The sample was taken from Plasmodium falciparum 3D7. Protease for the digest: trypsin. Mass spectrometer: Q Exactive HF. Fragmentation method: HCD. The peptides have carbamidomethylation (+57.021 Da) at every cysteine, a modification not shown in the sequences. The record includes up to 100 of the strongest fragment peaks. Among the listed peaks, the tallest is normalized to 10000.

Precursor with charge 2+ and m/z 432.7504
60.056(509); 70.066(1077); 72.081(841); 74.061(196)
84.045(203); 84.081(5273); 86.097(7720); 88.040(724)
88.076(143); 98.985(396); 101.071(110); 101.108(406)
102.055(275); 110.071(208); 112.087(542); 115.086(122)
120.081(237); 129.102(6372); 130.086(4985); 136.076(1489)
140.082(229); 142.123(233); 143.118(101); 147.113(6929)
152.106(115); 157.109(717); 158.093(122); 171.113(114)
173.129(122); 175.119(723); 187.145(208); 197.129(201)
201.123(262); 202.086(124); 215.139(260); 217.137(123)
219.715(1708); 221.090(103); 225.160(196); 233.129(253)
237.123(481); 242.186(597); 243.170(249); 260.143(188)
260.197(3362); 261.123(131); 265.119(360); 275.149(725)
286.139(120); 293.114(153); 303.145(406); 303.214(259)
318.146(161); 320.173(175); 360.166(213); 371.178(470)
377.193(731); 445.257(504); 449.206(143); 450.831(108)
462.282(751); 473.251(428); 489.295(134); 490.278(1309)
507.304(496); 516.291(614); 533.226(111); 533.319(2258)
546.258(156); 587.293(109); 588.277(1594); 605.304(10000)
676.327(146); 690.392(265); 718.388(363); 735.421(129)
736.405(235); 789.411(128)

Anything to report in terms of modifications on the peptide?
None to report.

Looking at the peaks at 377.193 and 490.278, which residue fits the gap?
The difference is 113.085, which corresponds to leucine or isoleucine (L/I), residue mass 113.084.

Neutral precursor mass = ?
The m/z less the proton mass (1.00728), all multiplied by 2, is 863.486 Da.

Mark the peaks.
147.11 = y1, 260.20 = y2, 320.17 = b2, 377.19 = b3, 490.28 = b4, 605.30 = b5, 718.39 = b6, 129.10 = y1-H2O, 130.09 = y1-NH3, 242.19 = y2-H2O, 243.17 = y2-NH3, 303.15 = b2-NH3, 360.17 = b3-NH3, 473.25 = b4-NH3, 587.29 = b5-H2O, 588.28 = b5-NH3, 462.28 = a4, 690.39 = a6, 143.12 = internal-GL-CO, 171.11 = internal-GL, 221.09 = internal-YG, 286.14 = internal-GLD, 449.21 = internal-YGLD, 84.08 = imm(K-NH3), 86.10 = imm(L/I), 88.04 = imm(D), 101.11 = imm(K), 112.09 = imm(R-NH3), 136.08 = imm(Y)

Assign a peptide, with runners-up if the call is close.
RYGLDLK (confidence 0.98)

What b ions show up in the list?
b2, b3, b4, b5 and b6.

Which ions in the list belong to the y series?
y1 and y2.

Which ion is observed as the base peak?
m/z 605.304 is labelled b5, which refers to the first 5 residues (RYGLD), charge 1+.

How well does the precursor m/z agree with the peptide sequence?
Against the calculated m/z of 432.7505, the error is -0.3 ppm.